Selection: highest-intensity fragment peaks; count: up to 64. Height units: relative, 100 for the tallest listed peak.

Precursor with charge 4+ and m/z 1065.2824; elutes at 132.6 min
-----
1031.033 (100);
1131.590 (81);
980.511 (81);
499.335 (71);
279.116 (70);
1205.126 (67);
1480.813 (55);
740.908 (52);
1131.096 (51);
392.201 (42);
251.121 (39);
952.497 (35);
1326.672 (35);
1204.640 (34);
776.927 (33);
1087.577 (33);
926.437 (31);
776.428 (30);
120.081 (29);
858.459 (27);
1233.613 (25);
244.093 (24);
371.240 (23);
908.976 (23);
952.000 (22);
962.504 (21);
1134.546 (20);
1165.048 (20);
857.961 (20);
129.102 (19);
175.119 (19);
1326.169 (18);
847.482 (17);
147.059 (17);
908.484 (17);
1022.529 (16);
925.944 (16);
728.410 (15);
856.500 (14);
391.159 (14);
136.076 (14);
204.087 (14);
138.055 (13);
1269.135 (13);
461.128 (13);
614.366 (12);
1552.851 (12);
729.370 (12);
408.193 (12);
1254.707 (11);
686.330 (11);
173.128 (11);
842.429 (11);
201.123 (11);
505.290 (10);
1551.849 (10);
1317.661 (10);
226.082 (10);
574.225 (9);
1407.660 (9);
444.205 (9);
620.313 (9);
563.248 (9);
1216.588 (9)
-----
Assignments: 175.119 (y1 +R); 371.240 (y3 +PV); 499.335 (y4 +K); 614.366 (y5 +D); 728.410 (y6 +N); 856.500 (y7 +K); 1254.707 (y11); 1480.813 (y13 +PE); 740.908 (y13^2+); 1551.849 (y14 +A); 776.428 (y14^2+); 857.961 (y15^2+ +Y); 908.484 (y16^2+ +T); 952.000 (y17^2+ +S); 980.511 (y18^2+ +G); 1031.033 (y19^2+ +T); 1087.577 (y20^2+ +I); 1131.096 (y21^2+ +S); 1204.640 (y22^2+ +F); 1269.135 (y23^2+ +E); 1326.169 (y24^2+ +N); 279.116 (b2 +MF); 392.201 (b3 +I); 505.290 (b4 +I); 620.313 (b5 +D); 847.482 (b7 +KV); 962.504 (b8 +D); 1134.546 (b10 +GD); 1233.613 (b11 +V); 1407.660 (b12 +C[Propionamide]); 925.944 (b16^2+); 1022.529 (y19-17^2+); 1317.661 (y24-17^2+); 1216.588 (b11-17); 251.121 (a2); 173.128 (internal SL-28); 201.123 (internal SL); 226.082 (internal NE-18); 244.093 (internal NE); 391.159 (internal NEF); 120.081 (immonium F); 136.076 (immonium Y); 776.927 (y14^2+ isotope); 858.459 (y15^2+ isotope); 952.497 (y17^2+ isotope); 1131.590 (y21^2+ isotope); 1326.672 (y24^2+ isotope); 1552.851 (y14 isotope)
Assignment: MFIIDKVDGDVC[Propionamide]SLNEFSITGSTYAPEGEVLKNDKPVR - 0.90
PTMs: propionamide on C12
Elemental formula: C187H297N47O62S2
Mass error: +0.7 ppm
Intensity explained: 82%
Bond coverage: 28 of 37
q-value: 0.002
Source protein: Sarcoplasmic/endoplasmic reticulum calcium ATPase 1 (Atp2a1, Q8R429)
Location: 366-403
Observed mass: 4257.100 Da

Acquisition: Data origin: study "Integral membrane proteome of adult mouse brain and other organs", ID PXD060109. The origin of the sample is Mus musculus. Sample details: genotype: wild type; material: skeletal muscle; extract: integral membrane fraction (carbonate-extracted); time: adult. Cleaved with trypsin.